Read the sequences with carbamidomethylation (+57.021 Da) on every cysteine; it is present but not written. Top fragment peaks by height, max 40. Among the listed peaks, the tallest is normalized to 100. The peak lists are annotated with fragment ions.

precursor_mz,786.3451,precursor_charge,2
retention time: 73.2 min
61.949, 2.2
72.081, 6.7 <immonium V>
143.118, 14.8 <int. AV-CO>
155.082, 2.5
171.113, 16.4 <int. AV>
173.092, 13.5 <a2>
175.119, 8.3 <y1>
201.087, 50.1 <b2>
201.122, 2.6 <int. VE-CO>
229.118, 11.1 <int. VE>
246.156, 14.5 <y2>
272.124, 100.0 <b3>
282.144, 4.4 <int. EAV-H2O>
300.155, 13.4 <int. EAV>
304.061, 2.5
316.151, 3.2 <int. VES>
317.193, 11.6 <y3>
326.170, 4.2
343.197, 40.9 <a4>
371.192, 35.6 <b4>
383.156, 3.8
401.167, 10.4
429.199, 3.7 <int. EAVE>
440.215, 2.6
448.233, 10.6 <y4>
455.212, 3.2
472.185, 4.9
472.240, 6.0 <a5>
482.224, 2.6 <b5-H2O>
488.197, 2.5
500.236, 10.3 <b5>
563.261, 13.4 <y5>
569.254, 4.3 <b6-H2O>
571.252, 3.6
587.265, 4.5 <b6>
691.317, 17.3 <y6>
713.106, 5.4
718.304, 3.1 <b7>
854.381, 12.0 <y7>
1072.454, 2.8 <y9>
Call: AEAVESMYQDMAAR
Estimated confidence: 99%
Modifications: none
Chemical formula: C64H102N18O24S2
Precursor mass error: +0.0 ppm
Share of listed intensity explained: 90%
Protein: 60S ribosomal protein L20 (CNAG_04726, J9VTC1)
Position in protein: 100-113
Organism: Cryptococcus neoformans
Stretches of unproven order: A1-E2

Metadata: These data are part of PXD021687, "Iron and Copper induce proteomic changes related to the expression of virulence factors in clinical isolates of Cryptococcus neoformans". The sample was obtained from Cryptococcus neoformans VNI. Digest: trypsin. MS instrument: Q Exactive HF.